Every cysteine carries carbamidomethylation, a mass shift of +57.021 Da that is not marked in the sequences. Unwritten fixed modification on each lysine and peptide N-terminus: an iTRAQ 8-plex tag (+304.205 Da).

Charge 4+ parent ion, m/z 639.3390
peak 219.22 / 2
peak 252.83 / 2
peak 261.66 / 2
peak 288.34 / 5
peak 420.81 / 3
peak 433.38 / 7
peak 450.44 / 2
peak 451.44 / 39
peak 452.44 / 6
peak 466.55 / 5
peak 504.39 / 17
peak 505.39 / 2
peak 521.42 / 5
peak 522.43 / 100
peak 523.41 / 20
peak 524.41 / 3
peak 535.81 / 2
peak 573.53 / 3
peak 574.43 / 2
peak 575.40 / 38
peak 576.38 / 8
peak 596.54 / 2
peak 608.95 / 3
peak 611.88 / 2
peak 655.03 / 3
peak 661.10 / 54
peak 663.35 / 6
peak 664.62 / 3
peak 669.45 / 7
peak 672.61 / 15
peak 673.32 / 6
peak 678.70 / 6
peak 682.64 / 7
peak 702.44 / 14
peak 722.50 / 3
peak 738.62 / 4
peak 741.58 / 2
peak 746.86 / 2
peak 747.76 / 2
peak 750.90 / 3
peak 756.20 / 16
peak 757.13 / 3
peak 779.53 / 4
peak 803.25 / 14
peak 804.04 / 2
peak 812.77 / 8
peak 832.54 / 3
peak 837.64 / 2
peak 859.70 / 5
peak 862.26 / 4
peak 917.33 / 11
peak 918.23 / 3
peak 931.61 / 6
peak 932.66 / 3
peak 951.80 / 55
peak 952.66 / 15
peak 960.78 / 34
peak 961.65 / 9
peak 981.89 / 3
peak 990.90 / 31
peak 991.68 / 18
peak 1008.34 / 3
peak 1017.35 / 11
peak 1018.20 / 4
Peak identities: 451.44 = y1; 522.43 = y2; 722.50 = y4; 837.64 = y5; 608.95 = y8^2; 682.64 = y9^2; 756.20 = y10^2; 812.77 = y11^2; 862.26 = y12^2; 990.90 = y14^2; 504.39 = b2; 575.40 = b3; 672.61 = b4; 832.54 = b5; 931.61 = b6; 596.54 = b8^2; 738.62 = b10^2; 803.25 = b11^2; 859.70 = b12^2; 917.33 = b13^2; 960.78 = b14^2; 661.10 = b9-18^2; 951.80 = b14-18^2; 1017.35 = b15^2 or y15-18^2; 452.44 = y1 isotope; 523.41 = y2 isotope; 576.38 = b3 isotope
Top hit: QAAPCVLFFDELDSIAK and a sodium ion in place of a proton (+21.982 Da), position not fixed by the fragments (90%)

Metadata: Sample: Rattus rattus. The digesting enzyme was trypsin. Setup: LTQ Orbitrap Velos, CID. Expect fragment mass errors of up to 0.5 m/z.